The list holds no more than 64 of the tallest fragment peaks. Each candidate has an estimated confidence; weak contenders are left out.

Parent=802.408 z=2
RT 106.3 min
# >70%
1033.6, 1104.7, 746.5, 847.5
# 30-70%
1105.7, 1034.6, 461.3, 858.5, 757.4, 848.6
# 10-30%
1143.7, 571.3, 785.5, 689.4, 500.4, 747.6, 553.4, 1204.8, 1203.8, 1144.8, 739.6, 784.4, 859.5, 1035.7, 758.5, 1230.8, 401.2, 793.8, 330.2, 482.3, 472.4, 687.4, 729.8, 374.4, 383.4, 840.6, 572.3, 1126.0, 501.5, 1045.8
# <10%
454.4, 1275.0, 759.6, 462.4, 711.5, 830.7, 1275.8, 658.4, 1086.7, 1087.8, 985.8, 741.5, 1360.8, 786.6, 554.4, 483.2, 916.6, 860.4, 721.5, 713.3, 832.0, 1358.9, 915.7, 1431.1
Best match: TEVAVAWTGDISQAR
P(correct): 99%
Mods: none; Theoretical neutral mass: 1602.8002 Da; Explained intensity: 75%; Backbone bonds with an ion: 11 of 14; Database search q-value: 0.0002; Protein match: Porin (MXAN_5855, Q1D031); Protein positions: 358-372; Observed mass: 1602.801 Da
Matched peaks: 330.2 (b3); 374.4 (y3); 401.2 (b4); 461.3 (y4); 462.4 (y4 M+1); 472.4 (a5); 482.3 (b5-H2O); 500.4 (b5); 501.5 (b5 M+1); 553.4 (b6-H2O); 554.4 (b6-H2O M+1); 571.3 (b6); 572.3 (b6 M+1); 687.4 (y13²⁺); 689.4 (y6); 746.5 (y7); 747.6 (y7 M+1); 757.4 (b7); 758.5 (b7 M+1); 847.5 (y8); 848.6 (y8 M+1); 858.5 (b8); 859.5 (b8 M+1); 915.7 (b9); 1033.6 (y9); 1034.6 (y9 M+1); 1104.7 (y10); 1105.7 (y10 M+1); 1143.7 (b11); 1144.8 (b11 M+1); 1203.8 (y11); 1230.8 (b12); 1358.9 (b13)

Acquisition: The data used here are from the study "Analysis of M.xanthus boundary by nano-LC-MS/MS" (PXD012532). The specimen is from Myxococcus xanthus DK 1622. Conditions of this sample: strain: DK1622; material: colony cells from interaction zone; medium: CTT agar (1.5%); pairing: wild type with wild type (non-boundary); genotype: wild type. Proteins were proteolysed with trypsin. The instrument in this experiment was LTQ Orbitrap Velos; ions were fragmented by CID. Low-resolution MS/MS; allow 0.5 m/z on fragment masses.